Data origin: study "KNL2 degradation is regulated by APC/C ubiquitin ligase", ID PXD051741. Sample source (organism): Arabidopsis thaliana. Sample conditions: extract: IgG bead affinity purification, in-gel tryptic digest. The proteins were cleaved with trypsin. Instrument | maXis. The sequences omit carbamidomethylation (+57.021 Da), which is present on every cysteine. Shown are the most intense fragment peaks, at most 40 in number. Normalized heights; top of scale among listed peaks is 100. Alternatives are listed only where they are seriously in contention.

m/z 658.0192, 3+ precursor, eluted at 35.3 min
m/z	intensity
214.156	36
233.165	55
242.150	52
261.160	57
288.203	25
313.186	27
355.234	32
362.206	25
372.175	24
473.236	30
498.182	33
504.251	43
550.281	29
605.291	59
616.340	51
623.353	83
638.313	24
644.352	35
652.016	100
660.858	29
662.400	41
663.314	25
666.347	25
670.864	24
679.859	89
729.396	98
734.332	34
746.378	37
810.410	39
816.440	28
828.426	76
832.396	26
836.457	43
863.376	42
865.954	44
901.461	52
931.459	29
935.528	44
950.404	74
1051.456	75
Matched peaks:
* 214.156 = a2
* 242.150 = b2
* 313.186 = int. VNV
* 355.234 = b3
* 623.353 = y5
* 644.352 = y11^2
* 652.016 = precursor-H2O^3
* 666.347 = b12-H2O^2
* 670.864 = y12-H2O^2
* 679.859 = y12^2
* 729.396 = y13^2
* 836.457 = y7
* 865.954 = y15^2
* 935.528 = y8
Peptide call: QLLCVANTHVNVPHELK (prob. 98%)
Modified residues: only the fixed ones | Molecular formula: C86H142N26O25S | Monoisotopic mass: 1971.0360 Da | Precursor error: -0.1 ppm | Cleavages seen: 8 of 16